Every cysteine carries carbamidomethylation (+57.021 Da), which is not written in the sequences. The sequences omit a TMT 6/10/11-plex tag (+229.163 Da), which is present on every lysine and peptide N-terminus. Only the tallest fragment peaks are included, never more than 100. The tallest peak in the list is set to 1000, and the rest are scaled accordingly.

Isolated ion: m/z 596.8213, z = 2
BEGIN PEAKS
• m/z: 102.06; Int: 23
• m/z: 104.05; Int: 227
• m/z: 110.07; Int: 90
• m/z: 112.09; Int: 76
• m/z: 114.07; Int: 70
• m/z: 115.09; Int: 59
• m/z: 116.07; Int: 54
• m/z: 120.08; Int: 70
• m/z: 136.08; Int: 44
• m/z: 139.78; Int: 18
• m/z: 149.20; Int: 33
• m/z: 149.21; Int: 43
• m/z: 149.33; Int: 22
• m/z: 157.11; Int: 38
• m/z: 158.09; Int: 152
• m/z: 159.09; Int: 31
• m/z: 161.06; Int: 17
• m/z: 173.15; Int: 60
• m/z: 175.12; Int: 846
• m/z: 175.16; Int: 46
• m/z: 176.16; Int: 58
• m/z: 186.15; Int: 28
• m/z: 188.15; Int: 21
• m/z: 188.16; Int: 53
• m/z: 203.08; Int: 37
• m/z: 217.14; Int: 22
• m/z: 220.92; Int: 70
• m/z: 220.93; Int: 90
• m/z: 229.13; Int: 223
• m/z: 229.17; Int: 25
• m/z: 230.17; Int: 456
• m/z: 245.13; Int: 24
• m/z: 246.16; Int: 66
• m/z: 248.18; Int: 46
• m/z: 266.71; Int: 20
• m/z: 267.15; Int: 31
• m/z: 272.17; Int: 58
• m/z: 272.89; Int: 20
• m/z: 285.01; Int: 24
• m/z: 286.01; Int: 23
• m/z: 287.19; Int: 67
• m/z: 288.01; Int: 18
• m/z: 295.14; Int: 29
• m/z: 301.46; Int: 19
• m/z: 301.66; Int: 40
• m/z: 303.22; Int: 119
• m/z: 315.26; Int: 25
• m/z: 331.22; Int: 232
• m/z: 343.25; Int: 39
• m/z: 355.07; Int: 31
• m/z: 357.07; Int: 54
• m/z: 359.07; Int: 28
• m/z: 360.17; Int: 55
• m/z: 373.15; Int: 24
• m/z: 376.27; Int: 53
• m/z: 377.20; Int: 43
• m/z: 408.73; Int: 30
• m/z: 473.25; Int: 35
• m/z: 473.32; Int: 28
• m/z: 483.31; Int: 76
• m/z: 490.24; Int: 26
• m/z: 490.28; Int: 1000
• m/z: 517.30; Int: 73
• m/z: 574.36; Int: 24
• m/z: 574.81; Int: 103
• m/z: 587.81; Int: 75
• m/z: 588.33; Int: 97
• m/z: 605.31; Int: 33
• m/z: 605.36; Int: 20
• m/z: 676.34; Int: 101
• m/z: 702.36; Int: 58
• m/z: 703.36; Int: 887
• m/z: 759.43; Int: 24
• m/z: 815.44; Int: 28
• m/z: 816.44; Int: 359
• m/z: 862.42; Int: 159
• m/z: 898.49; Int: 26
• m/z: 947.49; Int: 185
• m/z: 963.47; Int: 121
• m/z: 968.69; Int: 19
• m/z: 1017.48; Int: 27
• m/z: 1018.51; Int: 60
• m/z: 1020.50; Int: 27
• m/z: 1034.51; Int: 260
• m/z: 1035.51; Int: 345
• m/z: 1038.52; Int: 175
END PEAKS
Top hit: TWADLMAR
Reliability: almost certain, 99%
Mods: only the fixed ones
Molecular formula: C50[13C]4H86N13[15N]O14S
Error: +0.6 ppm
Bond coverage: 7 of 7
Observed mass: 1191.628 Da
Annotation: 175.12 is y1 | 246.16 is y2 | 377.20 is y3 | 490.28 is y4 | 605.31 is y5 | 676.34 is y6 | 862.42 is y7 | 331.22 is b1 | 517.30 is b2 | 588.33 is b3 | 703.36 is b4 | 816.44 is b5 | 947.49 is b6 | 157.11 is y1-H2O | 158.09 is y1-NH3 | 229.13 is y2-NH3 | 360.17 is y3-NH3 | 473.25 is y4-NH3 | 303.22 is a1 | 587.81 is precursor-H2O 2+ | 203.08 is internal MA | 217.14 is internal LM-CO | 245.13 is internal LM | 373.15 is internal WAD | 104.05 is immonium M | 112.09 is immonium R-NH3 | 159.09 is immonium W | 230.17 is whole tag

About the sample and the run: The sample was obtained from Oceanidesulfovibrio marinus. The sample: run type: fraction series; strain: CS1; material: cells. The proteins underwent trypsin digestion. MS/MS on Q Exactive Plus, fragmentation by HCD.